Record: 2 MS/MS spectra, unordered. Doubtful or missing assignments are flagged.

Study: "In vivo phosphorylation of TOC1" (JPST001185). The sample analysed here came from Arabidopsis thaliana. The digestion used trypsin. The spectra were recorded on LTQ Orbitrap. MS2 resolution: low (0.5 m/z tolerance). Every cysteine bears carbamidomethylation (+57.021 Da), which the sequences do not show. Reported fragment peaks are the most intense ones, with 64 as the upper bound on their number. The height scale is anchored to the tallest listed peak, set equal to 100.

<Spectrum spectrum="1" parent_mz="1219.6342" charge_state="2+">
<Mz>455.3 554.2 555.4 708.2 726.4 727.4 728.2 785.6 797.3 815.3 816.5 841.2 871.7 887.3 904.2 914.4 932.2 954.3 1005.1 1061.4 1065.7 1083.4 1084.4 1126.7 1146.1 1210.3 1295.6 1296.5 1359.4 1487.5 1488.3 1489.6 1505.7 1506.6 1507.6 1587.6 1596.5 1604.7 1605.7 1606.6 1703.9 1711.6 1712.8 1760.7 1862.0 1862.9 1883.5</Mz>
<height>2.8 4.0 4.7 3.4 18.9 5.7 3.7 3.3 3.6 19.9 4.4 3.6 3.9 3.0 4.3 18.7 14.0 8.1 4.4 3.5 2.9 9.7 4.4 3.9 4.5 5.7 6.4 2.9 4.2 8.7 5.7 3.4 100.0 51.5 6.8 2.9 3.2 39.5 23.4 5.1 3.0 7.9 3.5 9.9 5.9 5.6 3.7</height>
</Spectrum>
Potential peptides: not identified

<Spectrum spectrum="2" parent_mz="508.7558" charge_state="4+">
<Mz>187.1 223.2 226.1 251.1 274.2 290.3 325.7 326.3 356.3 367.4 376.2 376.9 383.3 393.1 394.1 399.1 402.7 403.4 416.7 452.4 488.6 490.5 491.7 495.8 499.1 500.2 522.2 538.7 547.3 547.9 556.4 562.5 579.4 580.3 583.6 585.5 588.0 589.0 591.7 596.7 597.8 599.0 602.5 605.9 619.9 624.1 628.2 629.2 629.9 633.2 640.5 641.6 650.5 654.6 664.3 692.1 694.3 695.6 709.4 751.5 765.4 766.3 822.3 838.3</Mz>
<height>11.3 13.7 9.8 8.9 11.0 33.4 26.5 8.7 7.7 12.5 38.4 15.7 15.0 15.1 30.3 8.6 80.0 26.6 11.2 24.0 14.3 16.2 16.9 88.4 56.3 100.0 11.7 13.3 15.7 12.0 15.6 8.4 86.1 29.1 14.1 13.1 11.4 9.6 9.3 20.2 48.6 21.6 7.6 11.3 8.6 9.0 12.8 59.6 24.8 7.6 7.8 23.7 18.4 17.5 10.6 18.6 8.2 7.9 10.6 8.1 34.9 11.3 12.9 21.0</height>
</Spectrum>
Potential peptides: unassigned